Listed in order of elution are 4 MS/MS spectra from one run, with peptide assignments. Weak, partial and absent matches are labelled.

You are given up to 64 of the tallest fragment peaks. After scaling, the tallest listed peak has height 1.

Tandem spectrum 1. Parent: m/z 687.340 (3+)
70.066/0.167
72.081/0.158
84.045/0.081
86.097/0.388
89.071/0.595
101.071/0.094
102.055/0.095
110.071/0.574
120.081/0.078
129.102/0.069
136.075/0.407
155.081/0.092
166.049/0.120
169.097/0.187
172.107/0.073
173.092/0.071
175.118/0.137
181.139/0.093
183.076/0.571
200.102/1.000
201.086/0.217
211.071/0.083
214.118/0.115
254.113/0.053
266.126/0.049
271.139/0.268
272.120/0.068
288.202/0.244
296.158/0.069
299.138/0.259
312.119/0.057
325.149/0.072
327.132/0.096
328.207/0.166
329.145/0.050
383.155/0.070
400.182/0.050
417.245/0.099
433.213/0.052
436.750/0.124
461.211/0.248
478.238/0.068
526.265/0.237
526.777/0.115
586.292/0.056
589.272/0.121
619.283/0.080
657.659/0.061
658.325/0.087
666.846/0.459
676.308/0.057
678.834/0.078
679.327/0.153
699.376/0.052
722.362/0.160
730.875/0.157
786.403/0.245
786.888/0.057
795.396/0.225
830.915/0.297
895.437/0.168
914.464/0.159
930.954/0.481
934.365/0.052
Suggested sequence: AQAEAQ(deam)QPTFDALRDELR - fairly high
Molecular formula: C87H138N26O32 | Protein match: Plectin (PLEC, Q15149) | Precursor neutral mass: 2058.998 Da | Residues the ladder does not order: A1-Q2, P8-D11, A12-D15
Ion assignments: 70.066 [P immonium] | 84.045 [E-H2O immonium] | 86.097 [L/I immonium] | 101.071 [Q immonium] | 102.055 [E immonium] | 120.081 [F immonium] | 172.107 [a2] | 173.092 [internal AE-CO] | 175.118 [y1] | 183.076 [b2-NH3] | 200.102 [b2] | 201.086 [internal AE] | 254.113 [b3-NH3] | 271.139 [b3] | 288.202 [y2] | 329.145 [internal QAE] | 383.155 [b4-NH3] | 400.182 [b4] | 417.245 [y3] | 436.750 [y7²⁺] | 666.846 [y11²⁺] | 722.362 [y12-NH3²⁺] | 730.875 [y12²⁺] | 786.888 [y13-NH3²⁺] | 795.396 [y13²⁺] | 830.915 [y14²⁺] | 895.437 [y15²⁺] | 930.954 [y16²⁺]

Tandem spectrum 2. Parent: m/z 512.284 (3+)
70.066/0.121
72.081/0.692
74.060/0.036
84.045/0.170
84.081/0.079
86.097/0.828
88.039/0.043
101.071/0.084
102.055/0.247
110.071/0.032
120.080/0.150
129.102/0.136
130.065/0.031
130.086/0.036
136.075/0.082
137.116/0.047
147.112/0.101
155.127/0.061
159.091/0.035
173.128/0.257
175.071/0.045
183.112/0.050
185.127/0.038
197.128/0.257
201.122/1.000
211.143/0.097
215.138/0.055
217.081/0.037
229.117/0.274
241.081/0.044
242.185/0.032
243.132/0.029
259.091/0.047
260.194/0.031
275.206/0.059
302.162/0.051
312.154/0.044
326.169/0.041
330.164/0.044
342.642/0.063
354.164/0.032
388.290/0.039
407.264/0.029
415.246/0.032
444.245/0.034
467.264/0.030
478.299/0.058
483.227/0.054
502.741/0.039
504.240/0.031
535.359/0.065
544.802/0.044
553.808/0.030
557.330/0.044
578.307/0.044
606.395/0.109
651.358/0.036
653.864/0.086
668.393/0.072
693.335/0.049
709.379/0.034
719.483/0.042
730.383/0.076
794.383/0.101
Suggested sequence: VESLQ(deam)EEIAFLKK - high
Molecular formula: C70H115N15O23 | Protein match: Vimentin (VIM, P08670) | Precursor neutral mass: 1533.830 Da | Residues the ladder does not order: V1-E2, S3-L4, Q5-E7
Ion assignments: 72.081 [V immonium] | 74.060 [y1²⁺] | 84.045 [E-H2O immonium] | 84.081 [K-NH3 immonium] | 86.097 [L/I immonium] | 102.055 [E immonium] | 120.080 [F immonium] | 129.102 [y1-H2O] | 130.086 [y1-NH3] | 147.112 [y1] | 185.127 [internal IA] | 201.122 [a2] | 215.138 [internal LQ(deam)-CO] | 217.081 [internal ES] | 229.117 [b2] | 241.081 [internal Q(deam)E-H2O] | 242.185 [internal LK] | 243.132 [internal LQ(deam)] | 259.091 [internal Q(deam)E] | 275.206 [y2] | 312.154 [internal ESL-H2O] | 330.164 [internal ESL] | 388.290 [y3] | 535.359 [y4] | 544.802 [y9-H2O²⁺] | 553.808 [y9²⁺] | 606.395 [y5] | 653.864 [y11²⁺] | 709.379 [y12-H2O²⁺] | 719.483 [y6]

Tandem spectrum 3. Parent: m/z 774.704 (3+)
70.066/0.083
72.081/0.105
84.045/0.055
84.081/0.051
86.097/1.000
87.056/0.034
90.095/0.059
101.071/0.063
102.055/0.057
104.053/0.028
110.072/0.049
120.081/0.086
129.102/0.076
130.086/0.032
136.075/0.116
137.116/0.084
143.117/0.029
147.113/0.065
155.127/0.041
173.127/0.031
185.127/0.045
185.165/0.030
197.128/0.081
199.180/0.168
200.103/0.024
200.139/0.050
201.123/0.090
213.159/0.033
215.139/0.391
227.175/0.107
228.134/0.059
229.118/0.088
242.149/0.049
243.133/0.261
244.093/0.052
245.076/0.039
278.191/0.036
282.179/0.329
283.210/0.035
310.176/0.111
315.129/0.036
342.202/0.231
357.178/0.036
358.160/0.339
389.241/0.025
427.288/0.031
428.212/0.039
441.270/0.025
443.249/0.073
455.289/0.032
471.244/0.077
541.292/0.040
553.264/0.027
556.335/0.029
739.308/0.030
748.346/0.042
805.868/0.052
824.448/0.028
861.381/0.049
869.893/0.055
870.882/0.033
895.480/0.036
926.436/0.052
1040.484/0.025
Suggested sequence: LEDLLQDAQDEKEQ(deam)LNEYK - low / LEDLLQDAQ(deam)DEKEQLNEYK - low
Protein match: Plectin (PLEC, Q15149) | Precursor neutral mass: 2321.090 Da
Ion assignments, taking the likeliest candidate: 84.045 [E-H2O immonium] | 84.081 [K-NH3 immonium] | 86.097 [L/I immonium] | 87.056 [N immonium] | 101.071 [Q immonium] | 102.055 [E immonium] | 129.102 [y1-H2O] | 130.086 [y1-NH3] | 136.075 [Y immonium] | 147.113 [y1] | 199.180 [internal LL-CO] | 200.103 [internal AQ] | 200.139 [internal LN-CO] | 201.123 [internal DL-CO] | 215.139 [a2] | 227.175 [internal LL] | 228.134 [internal LN] | 229.118 [internal DL] | 242.149 [internal LQ] | 243.133 [b2] | 244.093 [internal QD] | 245.076 [internal ED] | 310.176 [y2] | 315.129 [internal QDA] | 342.202 [internal DLL] | 357.178 [internal LQD] | 358.160 [b3] | 428.212 [internal LQDA] | 443.249 [a4] | 471.244 [b4] | 553.264 [y4] | 748.346 [y12²⁺] | 805.868 [y13²⁺] | 861.381 [y14-NH3²⁺] | 869.893 [y14²⁺] | 926.436 [y15²⁺] | 1040.484 [y17²⁺]

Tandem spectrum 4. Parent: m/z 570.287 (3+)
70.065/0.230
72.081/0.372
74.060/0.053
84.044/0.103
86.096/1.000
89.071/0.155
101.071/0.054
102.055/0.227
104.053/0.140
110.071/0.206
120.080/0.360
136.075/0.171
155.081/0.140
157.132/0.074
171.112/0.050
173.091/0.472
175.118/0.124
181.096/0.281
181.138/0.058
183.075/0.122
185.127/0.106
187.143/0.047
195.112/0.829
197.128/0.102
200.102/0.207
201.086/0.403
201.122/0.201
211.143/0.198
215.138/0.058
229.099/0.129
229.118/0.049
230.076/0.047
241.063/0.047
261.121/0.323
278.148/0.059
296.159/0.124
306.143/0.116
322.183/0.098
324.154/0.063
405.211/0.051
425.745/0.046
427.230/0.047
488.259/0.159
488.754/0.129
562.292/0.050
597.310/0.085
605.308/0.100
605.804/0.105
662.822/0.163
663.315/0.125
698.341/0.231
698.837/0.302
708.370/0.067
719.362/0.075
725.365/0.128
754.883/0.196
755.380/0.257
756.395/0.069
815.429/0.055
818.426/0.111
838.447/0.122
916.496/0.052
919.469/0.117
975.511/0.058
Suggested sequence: AQ(deam)LADSFHLQQFFR - fairly high / AQLADSFHLQQFFR isolated at M+1 - very low
Molecular formula: C79H113N21O22 | Protein match: Spectrin alpha chain, non-erythrocytic 1 (SPTAN1, Q13813) | Precursor neutral mass: 1707.839 Da | Residues the ladder does not order: A1-Q2, S6-F7, Q11-F12
Ion assignments, taking the likeliest candidate: 84.044 [Q-NH3 immonium] | 86.096 [L/I immonium] | 101.071 [Q immonium] | 110.071 [H immonium] | 120.080 [F immonium] | 173.091 [a2] | 175.118 [y1] | 183.075 [b2-H2O] | 201.086 [b2] | 296.159 [b3-H2O] | 322.183 [y2] | 488.259 [y7²⁺] | 597.310 [y4] | 605.308 [y9²⁺] | 605.804 [y9²⁺+i] | 662.822 [y10²⁺] | 698.341 [y11²⁺] | 698.837 [y11²⁺+i] | 725.365 [y5] | 754.883 [y12²⁺] | 755.380 [y12²⁺+i] | 838.447 [y6] | 975.511 [y7]

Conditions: The sample under study is from Homo sapiens. SILAC-labelled U2OS cells treated with proteasome inhibitor or control; subcellular fractionation (cytosol, nucleus, membrane, cytoskeleton, total lysate); protein/peptide fractionation; trypsin digestion; LC-MS/MS on Q Exactive. Experimental condition: strain: U2OS; material: cells; method: SILAC labelling, Q Exactive. Digestion enzyme: trypsin. Dissociation method: HCD.